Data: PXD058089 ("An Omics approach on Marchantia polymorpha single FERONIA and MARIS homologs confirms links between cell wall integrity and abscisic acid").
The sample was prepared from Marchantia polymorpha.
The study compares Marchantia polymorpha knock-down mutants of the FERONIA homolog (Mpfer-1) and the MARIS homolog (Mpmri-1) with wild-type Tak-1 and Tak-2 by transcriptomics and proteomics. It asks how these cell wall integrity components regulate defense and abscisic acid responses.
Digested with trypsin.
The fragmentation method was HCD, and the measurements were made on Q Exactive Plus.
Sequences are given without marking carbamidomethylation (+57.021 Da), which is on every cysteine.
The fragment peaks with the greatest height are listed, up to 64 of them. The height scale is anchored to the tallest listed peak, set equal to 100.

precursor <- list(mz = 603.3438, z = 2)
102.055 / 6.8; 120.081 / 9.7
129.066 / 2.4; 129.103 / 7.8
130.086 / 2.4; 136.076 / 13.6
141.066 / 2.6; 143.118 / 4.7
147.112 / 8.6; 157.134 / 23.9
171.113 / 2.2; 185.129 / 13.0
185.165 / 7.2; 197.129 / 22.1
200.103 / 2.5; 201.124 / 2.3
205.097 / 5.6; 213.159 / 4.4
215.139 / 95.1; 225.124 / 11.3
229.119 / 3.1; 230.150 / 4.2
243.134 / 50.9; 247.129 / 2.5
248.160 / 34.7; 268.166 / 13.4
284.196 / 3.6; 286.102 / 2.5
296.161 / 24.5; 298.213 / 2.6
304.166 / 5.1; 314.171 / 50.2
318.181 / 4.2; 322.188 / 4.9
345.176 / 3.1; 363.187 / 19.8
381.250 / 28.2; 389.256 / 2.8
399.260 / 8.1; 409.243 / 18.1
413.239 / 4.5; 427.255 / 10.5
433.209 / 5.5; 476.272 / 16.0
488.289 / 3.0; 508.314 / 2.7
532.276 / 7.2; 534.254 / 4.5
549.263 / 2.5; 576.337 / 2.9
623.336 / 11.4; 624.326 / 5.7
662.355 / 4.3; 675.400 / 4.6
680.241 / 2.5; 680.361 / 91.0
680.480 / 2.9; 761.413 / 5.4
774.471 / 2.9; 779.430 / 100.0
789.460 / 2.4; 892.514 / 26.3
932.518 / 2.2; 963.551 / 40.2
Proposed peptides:
  ELAIVGFLDTK (99%)
Modified residues: none
Chemical formula: C56H92N12O17
Error: +2.2 ppm
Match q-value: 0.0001
Observed mass: 1204.673 Da
Order not shown by the fragments: E1-L2
Interpreted peaks: {"147.112": "y1", "248.160": "y2", "363.187": "y3", "476.272": "y4", "623.336": "y5", "680.361": "y6", "779.430": "y7", "892.514": "y8", "963.551": "y9", "243.134": "b2", "314.171": "b3", "427.255": "b4", "129.103": "y1-H2O", "130.086": "y1-NH3", "230.150": "y2-H2O", "345.176": "y3-H2O", "662.355": "y6-H2O", "761.413": "y7-H2O", "225.124": "b2-H2O", "296.161": "b3-H2O", "409.243": "b4-H2O", "508.314": "b5-H2O", "102.055": "a1", "215.139": "a2", "399.260": "a4", "157.134": "int(LA-CO)", "185.129": "int(LA)", "185.165": "int(IV-CO)", "201.124": "int(LD-CO)", "205.097": "int(GF)", "213.159": "int(IV)", "229.119": "int(LD)", "284.196": "int(AIV)", "298.213": "int(LAI)", "304.166": "int(VGF)", "318.181": "int(GFL)", "433.209": "int(GFLD)", "120.081": "Imm-F"}